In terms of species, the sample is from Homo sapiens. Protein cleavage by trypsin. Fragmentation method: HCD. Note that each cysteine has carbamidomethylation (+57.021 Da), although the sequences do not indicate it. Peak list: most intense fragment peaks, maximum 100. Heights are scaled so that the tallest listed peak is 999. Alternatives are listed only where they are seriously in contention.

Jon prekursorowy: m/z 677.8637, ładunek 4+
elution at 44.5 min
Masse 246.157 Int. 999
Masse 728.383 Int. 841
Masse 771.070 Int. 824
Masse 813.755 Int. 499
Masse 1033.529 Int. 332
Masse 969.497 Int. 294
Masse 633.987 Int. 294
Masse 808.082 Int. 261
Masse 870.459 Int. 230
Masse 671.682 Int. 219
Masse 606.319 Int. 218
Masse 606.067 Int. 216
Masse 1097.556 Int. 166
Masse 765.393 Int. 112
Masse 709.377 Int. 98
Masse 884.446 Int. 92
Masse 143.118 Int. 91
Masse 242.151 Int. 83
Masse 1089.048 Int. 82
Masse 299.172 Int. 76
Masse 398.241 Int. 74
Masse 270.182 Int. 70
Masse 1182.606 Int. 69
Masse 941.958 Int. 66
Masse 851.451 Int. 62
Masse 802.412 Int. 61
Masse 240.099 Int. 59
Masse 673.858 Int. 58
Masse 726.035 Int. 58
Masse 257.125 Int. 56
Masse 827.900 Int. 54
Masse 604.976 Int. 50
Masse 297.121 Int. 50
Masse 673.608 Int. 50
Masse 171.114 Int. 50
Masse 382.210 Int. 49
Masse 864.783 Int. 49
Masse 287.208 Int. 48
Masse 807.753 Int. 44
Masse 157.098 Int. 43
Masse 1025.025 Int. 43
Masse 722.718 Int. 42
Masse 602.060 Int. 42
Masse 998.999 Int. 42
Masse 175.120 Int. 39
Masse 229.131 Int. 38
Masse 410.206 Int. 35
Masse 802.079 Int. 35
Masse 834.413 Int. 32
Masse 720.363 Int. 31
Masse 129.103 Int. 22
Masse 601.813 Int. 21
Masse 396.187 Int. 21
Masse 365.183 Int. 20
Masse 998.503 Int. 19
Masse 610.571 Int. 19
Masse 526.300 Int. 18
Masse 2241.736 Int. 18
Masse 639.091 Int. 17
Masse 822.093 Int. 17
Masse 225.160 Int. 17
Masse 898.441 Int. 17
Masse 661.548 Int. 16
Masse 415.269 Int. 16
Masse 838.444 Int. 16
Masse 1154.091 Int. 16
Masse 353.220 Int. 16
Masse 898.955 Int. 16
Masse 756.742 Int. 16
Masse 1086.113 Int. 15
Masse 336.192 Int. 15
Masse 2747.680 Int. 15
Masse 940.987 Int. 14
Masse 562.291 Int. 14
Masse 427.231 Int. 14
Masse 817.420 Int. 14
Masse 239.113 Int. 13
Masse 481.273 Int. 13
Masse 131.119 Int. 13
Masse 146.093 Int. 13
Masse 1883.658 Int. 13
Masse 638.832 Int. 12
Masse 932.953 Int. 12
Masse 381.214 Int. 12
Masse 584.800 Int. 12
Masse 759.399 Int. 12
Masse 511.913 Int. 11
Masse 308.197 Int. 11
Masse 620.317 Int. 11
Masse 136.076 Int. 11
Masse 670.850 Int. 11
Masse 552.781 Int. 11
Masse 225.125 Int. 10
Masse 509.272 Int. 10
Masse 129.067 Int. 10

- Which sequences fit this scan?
  VGIQQGLLSQSTRTATFQQRFDAR (prob. 99%)

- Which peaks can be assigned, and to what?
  {"129.103": "a_2", "143.118": "internal-GI-CO", "157.098": "b_2", "171.114": "internal-GI", "175.120": "y_1", "229.131": "y_2-NH3", "242.151": "internal-IQ", "246.157": "y_2", "257.125": "internal-QQ", "270.182": "b_3", "299.172": "internal-GIQ", "381.214": "b_4-NH3", "398.241": "b_4", "427.231": "internal-GIQQ", "509.272": "b_5-NH3", "526.300": "b_5", "562.291": "y_14^3", "584.800": "y_9^2", "604.976": "y_15^3", "610.571": "y_21^4", "620.317": "y_10^2", "633.987": "y_16^3", "671.682": "y_17^3", "673.608": "precursor-NH3^4", "673.858": "precursor-NH3^4 13C", "709.377": "y_18^3", "728.383": "y_19^3", "771.070": "y_20^3", "813.755": "y_21^3", "834.413": "y_14-NH3^2", "851.451": "y_22^3", "870.459": "y_23^3", "898.441": "y_15-NH3^2", "941.958": "y_16-NH3^2", "998.503": "y_17-NH3^2", "998.999": "y_17-NH3^2 13C"}